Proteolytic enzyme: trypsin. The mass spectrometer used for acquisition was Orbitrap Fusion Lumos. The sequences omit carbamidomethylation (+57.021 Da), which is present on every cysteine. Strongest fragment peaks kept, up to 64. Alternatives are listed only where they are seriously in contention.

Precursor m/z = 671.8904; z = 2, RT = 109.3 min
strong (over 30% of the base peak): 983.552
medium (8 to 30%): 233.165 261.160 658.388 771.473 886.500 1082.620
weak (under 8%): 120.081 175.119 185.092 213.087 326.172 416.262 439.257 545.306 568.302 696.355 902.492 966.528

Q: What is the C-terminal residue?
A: Residue: arginine (R).

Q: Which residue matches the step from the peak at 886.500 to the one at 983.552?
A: They sit 97.052 apart, and that matches proline (P) (residue mass 97.053).

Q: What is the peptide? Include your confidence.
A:
1) FLVPDIIEQLR (0.99)

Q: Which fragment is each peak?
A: 120.081 = immonium F; 175.119 = y1; 185.092 = int PD-CO; 213.087 = int PD; 233.165 = a2; 261.160 = b2; 326.172 = int PDI; 416.262 = y3; 439.257 = int PDII; 545.306 = y4; 568.302 = int PDIIE; 658.388 = y5; 696.355 = int PDIIEQ; 771.473 = y6; 886.500 = y7; 966.528 = y8-NH3; 983.552 = y8; 1082.620 = y9

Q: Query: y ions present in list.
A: y1, y3, y4, y5, y6, y7, y8 and y9.